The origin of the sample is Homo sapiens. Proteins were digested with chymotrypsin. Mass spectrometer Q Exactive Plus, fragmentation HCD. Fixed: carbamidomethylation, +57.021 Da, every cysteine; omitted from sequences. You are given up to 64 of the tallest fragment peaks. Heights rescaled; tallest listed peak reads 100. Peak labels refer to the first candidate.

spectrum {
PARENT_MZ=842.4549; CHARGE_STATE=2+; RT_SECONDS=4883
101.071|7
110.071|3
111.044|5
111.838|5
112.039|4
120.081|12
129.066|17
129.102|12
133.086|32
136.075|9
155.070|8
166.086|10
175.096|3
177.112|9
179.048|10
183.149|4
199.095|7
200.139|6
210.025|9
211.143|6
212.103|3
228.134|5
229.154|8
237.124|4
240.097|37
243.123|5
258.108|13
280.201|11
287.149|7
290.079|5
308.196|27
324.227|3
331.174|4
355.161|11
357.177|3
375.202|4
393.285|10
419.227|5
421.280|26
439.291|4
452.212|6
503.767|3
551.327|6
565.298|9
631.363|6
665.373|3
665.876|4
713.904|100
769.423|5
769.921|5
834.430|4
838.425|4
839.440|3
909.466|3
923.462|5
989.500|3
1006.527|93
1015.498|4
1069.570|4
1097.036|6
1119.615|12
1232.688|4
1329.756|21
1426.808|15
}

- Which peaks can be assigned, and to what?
  y1 +F	166.086
y4 +TRK	551.327
y8	909.466
y9 +P	1006.527
y9 2+	503.767
y10 +L	1119.615
y11 +L	1232.688
y12 +P	1329.756
y12 2+	665.373
y13 +P	1426.808
y13 2+	713.904
b2 +(+42.01)-SQ	258.108
b3 +P	355.161
b4 +P	452.212
b5 +L	565.298
y9-NH3	989.500
y14-NH3 2+	769.423
b2-H2O	240.097
internal PL-CO	183.149
internal PL	211.143
internal PPL	308.196
internal PLL	324.227
internal PPLL	421.280
Q immonium	101.071
F immonium	120.081
y12 2+ isotope	665.876
y14-NH3 2+ isotope	769.921

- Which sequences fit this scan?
  (+42.01)-SQPPLLPASAETRKF (very high, 99%)

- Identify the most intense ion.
  It is y13 2+ at m/z 713.904: the last 13 residues (PPLLPASAETRKF), charge 2+.

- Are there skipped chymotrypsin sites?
  1, on the C-terminal side of L5.